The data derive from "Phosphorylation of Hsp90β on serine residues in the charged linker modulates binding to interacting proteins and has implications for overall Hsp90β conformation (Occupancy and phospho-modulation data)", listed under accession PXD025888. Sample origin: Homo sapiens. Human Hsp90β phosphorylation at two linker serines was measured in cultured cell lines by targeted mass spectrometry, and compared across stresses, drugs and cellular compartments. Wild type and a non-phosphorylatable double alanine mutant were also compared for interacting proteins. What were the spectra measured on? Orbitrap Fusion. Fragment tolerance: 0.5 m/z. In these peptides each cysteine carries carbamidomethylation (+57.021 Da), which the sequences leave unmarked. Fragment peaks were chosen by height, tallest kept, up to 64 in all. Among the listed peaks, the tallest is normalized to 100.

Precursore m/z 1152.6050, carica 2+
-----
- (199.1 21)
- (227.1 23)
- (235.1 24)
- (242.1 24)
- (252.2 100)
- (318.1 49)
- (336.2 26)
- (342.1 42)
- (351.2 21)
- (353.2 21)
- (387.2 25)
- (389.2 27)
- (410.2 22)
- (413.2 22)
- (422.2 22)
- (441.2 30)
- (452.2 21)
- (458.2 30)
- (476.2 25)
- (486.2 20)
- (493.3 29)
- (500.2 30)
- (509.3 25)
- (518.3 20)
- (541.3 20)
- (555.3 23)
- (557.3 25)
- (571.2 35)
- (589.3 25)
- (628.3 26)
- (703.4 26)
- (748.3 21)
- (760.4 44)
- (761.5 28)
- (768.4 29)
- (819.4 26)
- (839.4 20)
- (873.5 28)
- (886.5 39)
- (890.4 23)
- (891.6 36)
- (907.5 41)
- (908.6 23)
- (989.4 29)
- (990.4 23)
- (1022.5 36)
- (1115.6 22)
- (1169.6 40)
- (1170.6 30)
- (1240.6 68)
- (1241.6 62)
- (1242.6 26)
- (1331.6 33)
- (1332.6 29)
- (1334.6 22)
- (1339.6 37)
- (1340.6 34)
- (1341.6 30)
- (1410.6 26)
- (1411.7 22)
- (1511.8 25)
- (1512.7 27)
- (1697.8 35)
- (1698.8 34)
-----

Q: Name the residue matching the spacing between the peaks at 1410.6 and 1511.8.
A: The spacing comes out at 101.2. That corresponds to threonine (T), residue mass 101.0.

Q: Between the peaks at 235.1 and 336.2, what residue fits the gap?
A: For a gap of 101.1, the match is threonine (T), with residue mass 101.0.

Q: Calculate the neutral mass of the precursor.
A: Using (m/z − 1.00728) × 2, the mass is 2303.195 Da.

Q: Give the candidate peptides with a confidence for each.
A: AYTASLGETAVAFDFGPLAAVPK[Label:13C(6)15N(2)] (confidence 99%)

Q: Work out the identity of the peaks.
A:
252.2: y2
1240.6: y12
1241.6: y12 iso1
318.1: b3-H2O
760.4: y8
907.5: y9
1169.6: y11
1339.6: y13
1022.5: y10
1697.8: y17
1340.6: y13 iso1
1170.6: y11 iso1
493.3: y5
761.5: y8 iso1
389.2: b4-H2O
1512.7: y15 iso1
336.2: b3
703.4: y7
1410.6: y14
476.2: b5-H2O or y5-NH3
1511.8: y15
589.3: b6-H2O or y6-NH3
235.1: b2
908.6: y9 iso1
890.4: y9-NH3
1411.7: y14 iso1
422.2: y4
351.2: y3

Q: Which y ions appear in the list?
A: y2, y3, y4, y5, y7, y8, y9, y10, y11, y12, y13, y14, y15 and y17.

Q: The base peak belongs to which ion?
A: What appears at m/z 252.2 is y2, namely the last 2 residues (PK), charge 1+.

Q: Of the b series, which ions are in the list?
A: b2 and b3.